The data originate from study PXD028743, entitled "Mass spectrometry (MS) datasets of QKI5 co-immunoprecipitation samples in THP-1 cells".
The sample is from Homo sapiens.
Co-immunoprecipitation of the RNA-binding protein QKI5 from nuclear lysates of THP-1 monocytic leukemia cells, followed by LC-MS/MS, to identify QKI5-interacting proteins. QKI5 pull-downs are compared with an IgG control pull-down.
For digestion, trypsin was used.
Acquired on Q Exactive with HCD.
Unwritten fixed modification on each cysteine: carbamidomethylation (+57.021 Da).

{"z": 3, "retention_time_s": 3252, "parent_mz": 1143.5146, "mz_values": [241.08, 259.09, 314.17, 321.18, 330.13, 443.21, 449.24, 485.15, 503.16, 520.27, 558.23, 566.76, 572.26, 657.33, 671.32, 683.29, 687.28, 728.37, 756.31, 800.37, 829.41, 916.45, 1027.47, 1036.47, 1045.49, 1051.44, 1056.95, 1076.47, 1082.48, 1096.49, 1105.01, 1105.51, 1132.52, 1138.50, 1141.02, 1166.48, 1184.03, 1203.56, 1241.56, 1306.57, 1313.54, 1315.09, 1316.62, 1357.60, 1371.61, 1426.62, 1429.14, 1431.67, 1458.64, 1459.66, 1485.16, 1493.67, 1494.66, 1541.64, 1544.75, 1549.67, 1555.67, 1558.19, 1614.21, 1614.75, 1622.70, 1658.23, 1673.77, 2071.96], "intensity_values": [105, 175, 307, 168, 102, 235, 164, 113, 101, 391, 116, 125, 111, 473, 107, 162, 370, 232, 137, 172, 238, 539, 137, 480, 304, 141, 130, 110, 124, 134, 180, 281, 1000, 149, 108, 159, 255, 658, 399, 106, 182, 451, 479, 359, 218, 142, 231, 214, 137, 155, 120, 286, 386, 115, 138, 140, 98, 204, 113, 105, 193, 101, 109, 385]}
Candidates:
#1 LAEEEDLFDSAHPEEGDLDLASESTAHAQSSK, very high, 99%
Monoisotopic mass: 3427.5175 Da; Intensity explained: 77%; Residues the ladder does not order: S10-A11, P13-D17, S30-K32
Interpreted peaks: y3 (321.18), y4 (449.24), y5 (520.27), y6 (657.33), y7 (728.37), y8 (829.41), y9 (916.45), y10 (1045.49), y11 (1132.52), y11++ (566.76), y12 (1203.56), y14 (1431.67), y15 (1544.75), y20 (2071.96), y20++ (1036.47), y21++ (1105.01), y23++ (1184.03), y24++ (1241.56), y25++ (1315.09), y26++ (1371.61), y27++ (1429.14), y28++ (1493.67), y29++ (1558.19), y30++ (1622.70), y31++ (1658.23), b3 (314.17), b4 (443.21), b5 (572.26), b6 (687.28), b7 (800.37), b12 (1357.60), b19++ (1056.95), y10-H2O (1027.47), y21-NH3++ (1096.49), y25-NH3++ (1306.57), y28-NH3++ (1485.16), y29-NH3++ (1549.67), y30-NH3++ (1614.21), internal EE-H2O (241.08), internal EE (259.09), internal AEE (330.13), internal EEED (503.16), y21++ M+1 (1105.51)